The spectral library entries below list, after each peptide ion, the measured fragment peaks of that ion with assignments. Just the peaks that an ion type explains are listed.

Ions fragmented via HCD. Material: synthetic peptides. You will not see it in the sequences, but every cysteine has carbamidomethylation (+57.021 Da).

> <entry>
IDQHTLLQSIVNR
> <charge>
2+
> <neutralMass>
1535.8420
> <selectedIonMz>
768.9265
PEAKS
101.07 [15] Q immonium; 110.07 [69] H immonium; 175.12 [25] y1; 201.12 [9] a2;
221.10 [14] int HT-H2O; 239.11 [15] int HT; 266.12 [8] int QH; 272.13 [10] y2-NH3;
289.16 [11] y2; 388.23 [11] y3; 466.24 [23] a4; 494.24 [10] b4;
501.31 [9] y4; 577.27 [17] b5-H2O; 581.84 [25] y10-H2O²⁺; 588.34 [30] y5;
590.84 [9] y10²⁺; 595.28 [19] b5; 645.87 [15] y11-H2O²⁺; 699.38 [8] y6-NH3;
716.40 [52] y6; 829.49 [72] y7; 942.57 [79] y8; 1025.60 [12] y9-H2O;
1043.62 [100] y9; 1180.67 [25] y10
Match confidence: confident